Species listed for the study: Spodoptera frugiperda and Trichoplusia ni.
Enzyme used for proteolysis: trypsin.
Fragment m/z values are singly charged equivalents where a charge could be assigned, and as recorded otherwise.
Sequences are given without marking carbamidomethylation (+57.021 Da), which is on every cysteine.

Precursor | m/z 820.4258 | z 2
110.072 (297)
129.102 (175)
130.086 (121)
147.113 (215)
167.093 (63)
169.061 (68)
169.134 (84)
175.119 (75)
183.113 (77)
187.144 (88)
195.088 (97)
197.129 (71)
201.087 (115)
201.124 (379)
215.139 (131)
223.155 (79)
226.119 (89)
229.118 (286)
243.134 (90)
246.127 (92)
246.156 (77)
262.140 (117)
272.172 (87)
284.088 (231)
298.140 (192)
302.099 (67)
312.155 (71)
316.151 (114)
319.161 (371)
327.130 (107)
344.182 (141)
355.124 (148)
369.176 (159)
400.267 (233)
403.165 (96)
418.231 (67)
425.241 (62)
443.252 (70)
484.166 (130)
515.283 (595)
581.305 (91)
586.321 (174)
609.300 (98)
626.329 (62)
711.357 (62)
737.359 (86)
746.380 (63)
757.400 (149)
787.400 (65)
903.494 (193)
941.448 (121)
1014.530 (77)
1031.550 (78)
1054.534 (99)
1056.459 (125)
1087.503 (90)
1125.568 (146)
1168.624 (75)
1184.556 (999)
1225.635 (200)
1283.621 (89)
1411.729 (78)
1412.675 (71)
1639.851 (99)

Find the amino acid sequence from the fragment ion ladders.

The precursor at m/z 820.4258 with charge 2+ has a neutral mass of 1638.837 Da.

Reading from the C-terminal end, the y series starts at water plus a proton (19.018):
y1 147.113: +128.095 = K
y2 262.140: +115.027 = D
y3 319.161: +57.021 = G
y4 418.231: +99.070 = V
y5 515.283: +97.052 = P
y6 586.321: +71.038 = A
y 903.494: +317.173 = a gap of unknown composition
y 1031.550: +128.056 = Q
y 1225.635: +194.085 = tentatively G + H, order unknown
y 1411.729: +186.094 = tentatively W, or S + V, order unknown
Delta (MH+ - last y): 228.12 = tentatively D + L/I, or E + V, order unknown

b series, reading in from the N-terminus, initial value a proton (1.007):
b2 229.118: +228.111 = tentatively D + L/I, or E + V, or M + P, order unknown
b3 316.151: +87.033 = S
b 609.300: +293.149 = tentatively H + R, order unknown
b 737.359: +128.059 = Q
b 941.448: +204.089 = tentatively F + G, order unknown
b 1054.534: +113.086 = L/I
b 1125.568: +71.034 = A

The complement of y 1225.635 lies 99.07 from b 316.151: V

From these steps alone: <228.111>SV<194.085>Q<204.089>LAPVGDK. L = Leu or Ile.

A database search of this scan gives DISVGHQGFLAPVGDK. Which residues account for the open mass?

The gap of 228.111 is DI, calculated 228.111.
The gap of 194.085 is GH, calculated 194.080.
The gap of 204.089 is GF, calculated 204.090.
The peptide's calculated mass is 1638.837 Da.

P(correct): 0.99
Annotated peaks: y1 (147.113) | y2 (262.140) | y3 (319.161) | y4 (418.231) | y5 (515.283) | y6 (586.321) | y9 (903.494) | y10 (1031.550) | y12 (1225.635) | y14 (1411.729) | b2 (229.118) | b3 (316.151) | b6 (609.300) | b7 (737.359) | b9 (941.448) | b10 (1054.534) | b11 (1125.568) | y1-H2O (129.102) | y1-NH3 (130.086) | y10-NH3 (1014.530) | b3-H2O (298.140) | a2 (201.124) | a6 (581.305) | parent (1639.851) | int. GH-CO (167.093) | int. PV-CO (169.134) | int. GH (195.088) | int. PV (197.129) | int. PVGD (369.176) | imm. H (110.072)